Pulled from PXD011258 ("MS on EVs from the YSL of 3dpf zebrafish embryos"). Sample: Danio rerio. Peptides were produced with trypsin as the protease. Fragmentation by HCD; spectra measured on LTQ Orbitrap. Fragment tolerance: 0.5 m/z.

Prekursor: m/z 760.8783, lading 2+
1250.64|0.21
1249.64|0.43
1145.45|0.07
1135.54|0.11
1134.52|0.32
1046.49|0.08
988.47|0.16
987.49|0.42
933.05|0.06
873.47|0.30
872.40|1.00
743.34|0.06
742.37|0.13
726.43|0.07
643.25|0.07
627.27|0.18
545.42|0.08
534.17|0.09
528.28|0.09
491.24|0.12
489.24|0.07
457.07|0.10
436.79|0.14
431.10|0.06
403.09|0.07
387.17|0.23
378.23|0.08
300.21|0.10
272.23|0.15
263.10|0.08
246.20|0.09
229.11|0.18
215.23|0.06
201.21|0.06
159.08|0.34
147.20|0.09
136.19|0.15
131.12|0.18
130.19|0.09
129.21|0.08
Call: SALDFDPTEEAVVK
Estimated probability: 99%
Monoisotopic mass: 1519.7406 Da | Error: +0.9 ppm | Matched intensity: 73% | Bond coverage: 8 of 13 | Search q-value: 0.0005 | Source protein: Ryanodine receptor 3 isoform X1 (ryr3, A0A8M3ALN1) | Precursor neutral mass: 1519.742 Da
Fragment assignments: 872.40 y8, 1249.64 y11, 987.49 y9, 159.08 b2, 1134.52 y10, 873.47 y8 isotope, 387.17 b4, 1250.64 y11 isotope, 131.12 a2, 229.11 y2-NH3, 988.47 y9 isotope, 272.23 b3, 436.79 y8 2+, 1135.54 y10 isotope, 246.20 y2, 147.20 y1, 528.28 y5-NH3, 534.17 b5, 545.42 y5, 129.21 y1-H2O